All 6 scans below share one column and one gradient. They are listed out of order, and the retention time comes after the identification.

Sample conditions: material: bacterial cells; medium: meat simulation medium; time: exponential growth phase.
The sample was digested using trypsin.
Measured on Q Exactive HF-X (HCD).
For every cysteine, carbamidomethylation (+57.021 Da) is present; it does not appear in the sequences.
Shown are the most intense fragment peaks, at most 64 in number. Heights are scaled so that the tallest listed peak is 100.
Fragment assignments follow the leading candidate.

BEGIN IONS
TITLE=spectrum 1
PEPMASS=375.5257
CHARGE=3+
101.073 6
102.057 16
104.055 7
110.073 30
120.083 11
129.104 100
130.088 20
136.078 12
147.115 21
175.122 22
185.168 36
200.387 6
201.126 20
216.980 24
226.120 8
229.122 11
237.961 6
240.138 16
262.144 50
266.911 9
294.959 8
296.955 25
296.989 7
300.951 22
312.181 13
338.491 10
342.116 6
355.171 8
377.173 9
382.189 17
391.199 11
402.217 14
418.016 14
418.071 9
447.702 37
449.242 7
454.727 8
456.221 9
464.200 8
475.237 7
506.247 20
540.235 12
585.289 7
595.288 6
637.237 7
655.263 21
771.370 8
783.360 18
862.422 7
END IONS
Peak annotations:
102.057  immonium E
129.104  y1-H2O
130.088  y1-NH3
136.078  immonium Y
147.115  y1
185.168  a2
262.144  y2
377.173  y3
447.702  y7-H2O 2+
506.247  y8 2+
540.235  y4
655.263  y5
783.360  y6
Top hit: LVEKDYDDK
Estimated probability: 99%
RT (min): 24.1

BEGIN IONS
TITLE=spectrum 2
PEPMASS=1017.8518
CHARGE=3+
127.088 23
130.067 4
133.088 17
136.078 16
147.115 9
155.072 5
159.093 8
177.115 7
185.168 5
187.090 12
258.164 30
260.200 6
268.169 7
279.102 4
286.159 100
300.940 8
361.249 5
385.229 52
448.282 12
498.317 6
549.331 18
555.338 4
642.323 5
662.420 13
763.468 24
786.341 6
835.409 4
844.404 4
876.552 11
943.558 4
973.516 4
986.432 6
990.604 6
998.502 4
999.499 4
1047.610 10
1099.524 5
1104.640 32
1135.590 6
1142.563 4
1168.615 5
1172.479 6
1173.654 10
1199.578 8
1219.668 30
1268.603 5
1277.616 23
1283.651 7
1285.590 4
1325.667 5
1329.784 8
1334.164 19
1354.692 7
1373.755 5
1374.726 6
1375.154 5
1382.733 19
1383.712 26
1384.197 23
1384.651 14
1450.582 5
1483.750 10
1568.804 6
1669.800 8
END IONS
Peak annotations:
136.078  immonium Y
147.115  y1
159.093  immonium W
258.164  a2
260.200  y2
279.102  internal YD
286.159  b2
361.249  y3
385.229  b3
448.282  y4
498.317  b4
549.331  y5
555.338  b5
662.420  y6
763.468  y7
835.409  b15 2+
876.552  y8
990.604  y9
1047.610  y10
1104.640  y11
1199.578  y22 2+
1219.668  y12
1268.603  y24-H2O 2+
1277.616  y24 2+
1283.651  b11
1334.164  y25 2+
1354.692  b12
1382.733  y13
1483.750  b13
1568.804  y15
1669.800  b15
Top hit: VWVIGVDRDQDAEGEYDGGNLTLTSTLK
Estimated probability: 99%
RT (min): 55.7

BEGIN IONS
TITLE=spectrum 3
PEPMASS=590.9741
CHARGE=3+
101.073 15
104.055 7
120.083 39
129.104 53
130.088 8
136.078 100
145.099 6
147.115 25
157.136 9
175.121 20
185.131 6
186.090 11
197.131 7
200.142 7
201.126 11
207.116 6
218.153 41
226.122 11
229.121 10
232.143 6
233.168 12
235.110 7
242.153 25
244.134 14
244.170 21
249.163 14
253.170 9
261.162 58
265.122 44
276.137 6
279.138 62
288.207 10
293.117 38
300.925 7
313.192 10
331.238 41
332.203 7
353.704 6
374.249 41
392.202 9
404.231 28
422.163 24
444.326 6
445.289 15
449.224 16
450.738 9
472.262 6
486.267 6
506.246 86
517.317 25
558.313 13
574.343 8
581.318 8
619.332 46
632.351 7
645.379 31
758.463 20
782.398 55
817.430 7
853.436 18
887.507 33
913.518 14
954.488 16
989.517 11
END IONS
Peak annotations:
101.073  immonium Q
104.055  immonium M
120.083  immonium F
129.104  y1-H2O
130.088  y1-NH3
136.078  immonium Y
147.115  y1
201.126  a2
229.121  b2
244.134  b4-NH3 2+
261.162  y2
392.202  y3
449.224  y4
450.738  b8-H2O 2+
506.246  y5
619.332  y6
632.351  b5
782.398  y7
817.430  b7
853.436  y8
954.488  y9
989.517  b9
Top hit: LDKFQGQTAYLGGMNK
Estimated probability: 99%
RT (min): 40.9

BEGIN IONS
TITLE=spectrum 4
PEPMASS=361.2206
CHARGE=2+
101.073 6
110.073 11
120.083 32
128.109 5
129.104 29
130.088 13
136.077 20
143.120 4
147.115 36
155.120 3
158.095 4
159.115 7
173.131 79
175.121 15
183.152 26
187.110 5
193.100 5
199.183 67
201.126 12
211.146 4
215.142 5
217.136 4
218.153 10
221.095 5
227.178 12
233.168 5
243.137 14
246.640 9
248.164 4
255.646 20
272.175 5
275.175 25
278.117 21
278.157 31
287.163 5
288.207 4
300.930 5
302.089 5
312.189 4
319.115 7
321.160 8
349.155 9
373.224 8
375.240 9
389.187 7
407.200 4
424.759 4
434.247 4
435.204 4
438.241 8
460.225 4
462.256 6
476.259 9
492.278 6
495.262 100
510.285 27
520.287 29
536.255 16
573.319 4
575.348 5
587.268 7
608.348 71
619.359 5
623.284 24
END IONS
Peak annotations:
129.104  y1-H2O
130.088  y1-NH3
136.077  immonium Y
147.115  y1
199.183  a2
201.126  y2-NH3
218.153  y2
227.178  b2
275.175  y3
278.117  internal GYG
349.155  internal GYGA
438.241  y4
495.262  y5
608.348  y6
Top hit: ILGYGAK
Estimated probability: 99%
RT (min): 35.2

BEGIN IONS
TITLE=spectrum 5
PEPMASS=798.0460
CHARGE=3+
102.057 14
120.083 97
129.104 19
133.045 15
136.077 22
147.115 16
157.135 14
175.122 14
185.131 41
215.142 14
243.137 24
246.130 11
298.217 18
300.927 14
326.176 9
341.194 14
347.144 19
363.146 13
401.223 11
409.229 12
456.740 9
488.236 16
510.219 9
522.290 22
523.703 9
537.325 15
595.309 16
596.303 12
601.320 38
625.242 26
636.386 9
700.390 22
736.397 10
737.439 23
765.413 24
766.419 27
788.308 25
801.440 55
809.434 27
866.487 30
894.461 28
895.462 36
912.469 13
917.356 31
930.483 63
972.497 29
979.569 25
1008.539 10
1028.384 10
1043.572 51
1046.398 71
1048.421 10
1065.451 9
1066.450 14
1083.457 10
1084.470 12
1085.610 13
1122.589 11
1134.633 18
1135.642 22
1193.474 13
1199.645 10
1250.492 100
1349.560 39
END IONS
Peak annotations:
102.057  immonium E
120.083  immonium F
129.104  y1-H2O
136.077  immonium Y
147.115  y1
215.142  internal LE-CO
243.137  internal LE
341.194  y3
363.146  b3
401.223  y7 2+
456.740  y8-H2O 2+
488.236  y4
510.219  b4
522.290  y9 2+
523.703  b8 2+
537.325  y5-CH4SO
601.320  y5
625.242  b5
700.390  y6
737.439  y7-CH4SO
788.308  b6
801.440  y7
866.487  y8-CH4SO
912.469  y8-H2O
917.356  b7
930.483  y8
979.569  y9-CH4SO
1028.384  b8-H2O
1043.572  y9
1046.398  b8
1193.474  b9
1250.492  b10
1349.560  b11
Top hit: [-17.0265]-QNHFDYEEFGVLETVIM[+15.9949]GHK
Estimated probability: 99%
RT (min): 61.1

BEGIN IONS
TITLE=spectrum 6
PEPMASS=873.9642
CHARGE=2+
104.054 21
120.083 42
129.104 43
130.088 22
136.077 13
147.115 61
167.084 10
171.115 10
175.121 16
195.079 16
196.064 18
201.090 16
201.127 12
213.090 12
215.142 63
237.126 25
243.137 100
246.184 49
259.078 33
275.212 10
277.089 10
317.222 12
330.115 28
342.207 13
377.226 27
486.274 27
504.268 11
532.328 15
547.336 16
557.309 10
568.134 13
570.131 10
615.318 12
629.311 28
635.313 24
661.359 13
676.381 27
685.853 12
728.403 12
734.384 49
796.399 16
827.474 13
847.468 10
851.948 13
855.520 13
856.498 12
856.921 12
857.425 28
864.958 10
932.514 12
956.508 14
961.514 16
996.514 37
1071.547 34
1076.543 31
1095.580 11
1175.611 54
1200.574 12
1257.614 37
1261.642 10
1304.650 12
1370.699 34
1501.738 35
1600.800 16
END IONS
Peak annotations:
104.054  immonium M
129.104  y1-H2O
130.088  y1-NH3
147.115  y1
246.184  y2
342.207  internal EIV
377.226  y3
486.274  b4
547.336  y5
615.318  b5
629.311  b11 2+
676.381  y6
685.853  b12 2+
728.403  b6
827.474  b7
864.958  precursor-H2O 2+
1071.547  b9
1257.614  b11
1261.642  y11
1370.699  b12
1501.738  b13
1600.800  b14
Top hit: TRLDEIVEDEGLMVK
Estimated probability: 99%
RT (min): 52.8